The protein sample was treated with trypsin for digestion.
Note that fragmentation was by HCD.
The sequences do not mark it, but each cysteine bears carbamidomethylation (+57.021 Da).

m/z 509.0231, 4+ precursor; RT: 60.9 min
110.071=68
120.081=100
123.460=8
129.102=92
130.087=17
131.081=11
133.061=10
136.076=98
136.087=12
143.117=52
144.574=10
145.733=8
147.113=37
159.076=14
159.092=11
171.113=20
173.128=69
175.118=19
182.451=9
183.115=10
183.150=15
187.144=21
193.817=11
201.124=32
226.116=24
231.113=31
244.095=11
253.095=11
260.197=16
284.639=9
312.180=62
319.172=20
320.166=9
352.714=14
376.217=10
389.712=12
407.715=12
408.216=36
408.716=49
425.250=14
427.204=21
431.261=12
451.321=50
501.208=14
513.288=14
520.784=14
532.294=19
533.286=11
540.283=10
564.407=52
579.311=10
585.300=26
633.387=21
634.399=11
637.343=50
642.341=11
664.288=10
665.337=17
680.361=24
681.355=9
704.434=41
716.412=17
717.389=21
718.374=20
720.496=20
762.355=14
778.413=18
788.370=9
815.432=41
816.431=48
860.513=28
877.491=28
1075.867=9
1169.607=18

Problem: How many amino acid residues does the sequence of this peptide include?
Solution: Its length is 16 residues.

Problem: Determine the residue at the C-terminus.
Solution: That is arginine (R).

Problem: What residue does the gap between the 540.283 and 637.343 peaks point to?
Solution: That is a gap of 97.060, so it matches proline (P) (residue mass 97.053).

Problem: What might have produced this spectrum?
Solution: IHREELVYELNPLDHR (firm)

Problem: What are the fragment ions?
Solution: 110.071 = imm H, 136.076 = imm Y, 175.118 = y1, 312.180 = y2, 319.172 = y5++, 389.712 = b6++, 427.204 = y3, 520.784 = b8++, 540.283 = y4, 585.300 = b9++, 637.343 = y5, 665.337 = b5, 778.413 = b6, 877.491 = b7, 1169.607 = b9

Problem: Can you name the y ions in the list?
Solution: y1, y2, y3, y4 and y5.